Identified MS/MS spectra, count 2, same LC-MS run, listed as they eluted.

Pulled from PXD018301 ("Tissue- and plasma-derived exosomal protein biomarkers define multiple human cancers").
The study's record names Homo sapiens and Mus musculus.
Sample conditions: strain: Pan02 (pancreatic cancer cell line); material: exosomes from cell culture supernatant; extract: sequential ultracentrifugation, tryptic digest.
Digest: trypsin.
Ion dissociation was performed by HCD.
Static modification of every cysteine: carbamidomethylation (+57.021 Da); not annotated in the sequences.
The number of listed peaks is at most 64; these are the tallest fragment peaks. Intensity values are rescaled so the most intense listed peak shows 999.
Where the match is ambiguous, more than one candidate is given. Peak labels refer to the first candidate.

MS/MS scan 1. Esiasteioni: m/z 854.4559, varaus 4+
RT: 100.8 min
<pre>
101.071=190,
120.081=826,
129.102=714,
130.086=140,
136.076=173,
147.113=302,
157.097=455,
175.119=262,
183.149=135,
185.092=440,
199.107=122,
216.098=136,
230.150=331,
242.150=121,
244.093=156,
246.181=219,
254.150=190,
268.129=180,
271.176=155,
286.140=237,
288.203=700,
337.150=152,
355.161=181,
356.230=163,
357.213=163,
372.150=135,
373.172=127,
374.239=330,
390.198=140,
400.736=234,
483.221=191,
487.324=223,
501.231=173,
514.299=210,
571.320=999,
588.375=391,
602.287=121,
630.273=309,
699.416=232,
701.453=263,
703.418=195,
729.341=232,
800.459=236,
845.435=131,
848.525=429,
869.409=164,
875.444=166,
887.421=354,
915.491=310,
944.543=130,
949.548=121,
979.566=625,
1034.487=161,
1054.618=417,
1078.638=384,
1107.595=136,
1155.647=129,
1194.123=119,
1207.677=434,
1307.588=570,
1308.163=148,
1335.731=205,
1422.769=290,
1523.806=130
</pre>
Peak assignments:
- 120.081: immonium F
- 136.076: immonium Y
- 175.119: y1
- 230.150: TK internal
- 242.150: AVA internal
- 271.176: y2-NH3
- 288.203: y2
- 400.736: y7++
- 514.299: y4
- 571.320: y5
- 699.416: y6
- 703.418: y19+++
- 800.459: y7
- 869.409: b8-H2O
- 887.421: b8
- 915.491: y8
- 949.548: y17++
- 1034.487: b9
- 1054.618: y19++
- 1155.647: y21++
- 1194.123: b22++
- 1307.588: b12
Best candidate: NVREATESFASDPILYRPVAVALDTKGPEIR, 0.90
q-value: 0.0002

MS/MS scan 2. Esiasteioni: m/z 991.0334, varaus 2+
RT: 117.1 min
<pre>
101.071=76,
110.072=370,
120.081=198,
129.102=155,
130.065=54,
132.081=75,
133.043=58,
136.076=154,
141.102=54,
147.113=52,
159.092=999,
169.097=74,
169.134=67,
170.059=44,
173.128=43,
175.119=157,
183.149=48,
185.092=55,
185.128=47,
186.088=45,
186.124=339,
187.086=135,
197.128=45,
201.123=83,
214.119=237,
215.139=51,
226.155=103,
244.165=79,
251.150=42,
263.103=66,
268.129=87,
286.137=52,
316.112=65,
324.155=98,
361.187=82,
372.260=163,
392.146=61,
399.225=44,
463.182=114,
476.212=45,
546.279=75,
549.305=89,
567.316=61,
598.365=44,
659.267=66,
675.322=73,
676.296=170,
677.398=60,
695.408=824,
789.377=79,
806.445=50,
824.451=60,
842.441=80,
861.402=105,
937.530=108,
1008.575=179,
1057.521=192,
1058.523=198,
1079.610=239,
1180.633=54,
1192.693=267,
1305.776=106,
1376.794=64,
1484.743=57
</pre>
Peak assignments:
- 120.081: immonium F
- 129.102: y1-H2O
- 147.113: y1
- 185.128: AI internal
- 186.124: a2
- 214.119: b2
- 226.155: PK internal
- 263.103: FD internal
- 316.112: DEA internal
- 324.155: EPP internal
- 361.187: b3
- 372.260: y3
- 392.146: FDE internal
- 463.182: FDEA internal
- 476.212: b4
- 549.305: PPEPK internal
- 659.267: b6-NH3
- 676.296: b6
- 677.398: y6-H2O
- 695.408: y6
- 789.377: b7
- 806.445: y7-H2O
- 824.451: y7
- 937.530: y8
- 1008.575: y9
- 1079.610: y10
- 1192.693: y11
- 1305.776: y12
Best candidate: NVFDEAILAALEPPEPKK, 0.98
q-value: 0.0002